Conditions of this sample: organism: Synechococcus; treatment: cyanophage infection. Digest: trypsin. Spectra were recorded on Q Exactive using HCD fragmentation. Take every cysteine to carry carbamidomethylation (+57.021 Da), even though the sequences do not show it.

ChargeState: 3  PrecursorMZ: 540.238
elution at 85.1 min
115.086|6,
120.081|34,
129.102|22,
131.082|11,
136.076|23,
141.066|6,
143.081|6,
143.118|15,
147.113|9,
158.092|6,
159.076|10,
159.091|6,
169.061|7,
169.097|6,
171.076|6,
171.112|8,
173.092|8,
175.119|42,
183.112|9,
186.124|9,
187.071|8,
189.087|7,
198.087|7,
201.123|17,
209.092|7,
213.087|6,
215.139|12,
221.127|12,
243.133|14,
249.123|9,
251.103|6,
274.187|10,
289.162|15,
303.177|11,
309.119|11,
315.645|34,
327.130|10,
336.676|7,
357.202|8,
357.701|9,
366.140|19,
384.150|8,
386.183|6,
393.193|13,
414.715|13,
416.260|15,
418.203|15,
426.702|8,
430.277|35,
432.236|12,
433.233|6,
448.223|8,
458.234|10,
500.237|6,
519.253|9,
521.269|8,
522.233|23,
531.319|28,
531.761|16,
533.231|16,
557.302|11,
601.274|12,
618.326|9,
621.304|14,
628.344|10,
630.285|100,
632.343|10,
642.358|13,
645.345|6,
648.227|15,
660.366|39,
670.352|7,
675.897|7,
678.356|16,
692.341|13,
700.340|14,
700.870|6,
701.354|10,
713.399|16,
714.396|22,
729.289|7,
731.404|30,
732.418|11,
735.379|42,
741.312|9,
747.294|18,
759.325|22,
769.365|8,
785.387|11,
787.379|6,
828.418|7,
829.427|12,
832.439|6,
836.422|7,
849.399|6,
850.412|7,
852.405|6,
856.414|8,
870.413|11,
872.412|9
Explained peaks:
158.092  y1-NH3
175.119  y1
289.162  y2
315.645  y5++
418.203  y3
533.231  y4
630.285  y5
648.227  b6
729.289  b7-H2O
741.312  y6-H2O
747.294  b7
759.325  y6
872.412  y7
Peptide: MQDGSEVLEPDENR
Reliability: 0.99
Mods: none
Explained intensity: 23%
Backbone bonds with an ion: 8 of 13
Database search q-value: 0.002
Probable second peptide in the scan: TFHTGGVSTAETGVVR/3 at m/z 540.28, with b2 249.123, y2 274.187, b3 386.183, y4 430.277, b6 601.274, y6 660.366, b7 700.340, y7 731.404